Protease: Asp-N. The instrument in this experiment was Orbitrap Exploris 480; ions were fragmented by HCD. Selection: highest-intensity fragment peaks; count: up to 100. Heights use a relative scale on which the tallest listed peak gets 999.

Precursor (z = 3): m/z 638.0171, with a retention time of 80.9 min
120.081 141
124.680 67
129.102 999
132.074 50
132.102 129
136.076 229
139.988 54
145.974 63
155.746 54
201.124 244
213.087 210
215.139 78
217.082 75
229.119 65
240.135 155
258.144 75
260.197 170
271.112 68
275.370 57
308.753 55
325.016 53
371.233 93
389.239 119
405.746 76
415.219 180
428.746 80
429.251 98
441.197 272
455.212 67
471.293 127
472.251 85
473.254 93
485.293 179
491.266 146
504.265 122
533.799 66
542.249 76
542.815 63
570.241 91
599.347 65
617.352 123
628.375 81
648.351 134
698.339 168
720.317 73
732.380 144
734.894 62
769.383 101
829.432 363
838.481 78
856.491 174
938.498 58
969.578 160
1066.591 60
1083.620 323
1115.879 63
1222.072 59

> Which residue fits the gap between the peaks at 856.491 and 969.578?
Gap: 113.087 | Match: leucine or isoleucine (L/I) | Residue mass: 113.084

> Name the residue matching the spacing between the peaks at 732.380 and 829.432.
Observed difference: 97.052. Matching residue: proline (P). Residue mass: 97.053.

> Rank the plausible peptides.
- DLKRTLELNPDIDEKL (prob. 99%)

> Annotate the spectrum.
829.43 [y7], 1083.62 [b9], 441.20 [internal-PDID], 201.12 [a2], 213.09 [internal-PD], 415.22 [y7++], 485.29 [b8++], 856.49 [b7], 260.20 [y2], 698.34 [internal-PDIDEK], 969.58 [b8], 240.14 [internal-EK-H2O], 732.38 [y6], 648.35 [b11++], 132.10 [y1], 617.35 [y5], 504.27 [y4], 389.24 [y3], 371.23 [y3-H2O], 570.24 [internal-PDIDE], 428.75 [b7++], 215.14 [internal-TL], 838.48 [b7-H2O], 258.14 [internal-EK], 533.80 [b9-NH3++], 229.12 [b2], 599.35 [y5-H2O], 1066.59 [b9-NH3]